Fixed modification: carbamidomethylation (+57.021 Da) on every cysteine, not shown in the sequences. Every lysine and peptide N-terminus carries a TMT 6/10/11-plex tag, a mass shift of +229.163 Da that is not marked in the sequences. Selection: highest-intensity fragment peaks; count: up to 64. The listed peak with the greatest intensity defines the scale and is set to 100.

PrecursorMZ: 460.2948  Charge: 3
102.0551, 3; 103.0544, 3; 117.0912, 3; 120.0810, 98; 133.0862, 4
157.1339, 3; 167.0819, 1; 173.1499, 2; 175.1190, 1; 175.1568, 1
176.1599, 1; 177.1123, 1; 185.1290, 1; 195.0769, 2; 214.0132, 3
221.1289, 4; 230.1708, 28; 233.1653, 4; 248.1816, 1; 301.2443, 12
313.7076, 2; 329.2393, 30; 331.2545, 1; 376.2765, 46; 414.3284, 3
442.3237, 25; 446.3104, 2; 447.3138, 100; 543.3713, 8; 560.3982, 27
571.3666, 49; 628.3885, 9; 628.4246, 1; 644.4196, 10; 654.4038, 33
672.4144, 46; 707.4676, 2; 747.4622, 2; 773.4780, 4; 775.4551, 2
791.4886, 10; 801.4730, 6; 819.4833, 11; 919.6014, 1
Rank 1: VLETFLAK
P(correct): 0.99
Modified residues: only the fixed ones
Elemental formula: C60[13C]8H113N11[15N]2O16
Calculated mass: 1377.8637 Da
Precursor mass error: -0.8 ppm
Protein match: E3 ubiquitin/ISG15 ligase TRIM25 (TRIM25, Q14258)
Residues: 440-447
Measured neutral mass: 1377.863 Da
Order not shown by the fragments: none
Assignments: immonium E (102.0551); immonium F (120.0810); int LA-CO (157.1339); int LA (185.1290); intact tag (230.1708); a1 (301.2443); b1 (329.2393); y1 (376.2765); a2 (414.3284); b2 (442.3237); y2 (447.3138); a3 (543.3713); y3 (560.3982); b3 (571.3666); a4 (644.4196); b4-H2O (654.4038); b4 (672.4144); y4 (707.4676); y5-NH3 (791.4886); b5-H2O (801.4730); b5 (819.4833)

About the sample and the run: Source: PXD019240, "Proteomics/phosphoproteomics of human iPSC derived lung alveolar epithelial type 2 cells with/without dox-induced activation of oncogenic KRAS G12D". Source organism: Homo sapiens. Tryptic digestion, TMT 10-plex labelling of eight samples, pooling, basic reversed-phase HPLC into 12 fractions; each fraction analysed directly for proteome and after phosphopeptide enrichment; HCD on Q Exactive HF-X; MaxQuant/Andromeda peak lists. The sample: strain: iPSC line with NKX2-1 GFP and SFTPC tdTomato reporters; material: iPSC-derived alveolar epithelial type 2 cells; genotype: doxycycline-inducible KRAS G12D in AAVS1; extract: whole proteome; tmt mix: doxycycline vs vehicle. Cleavage enzyme: trypsin. The data come from Q Exactive HF-X. Fragment peaks have been charge-reduced to 1+ wherever their charge could be determined.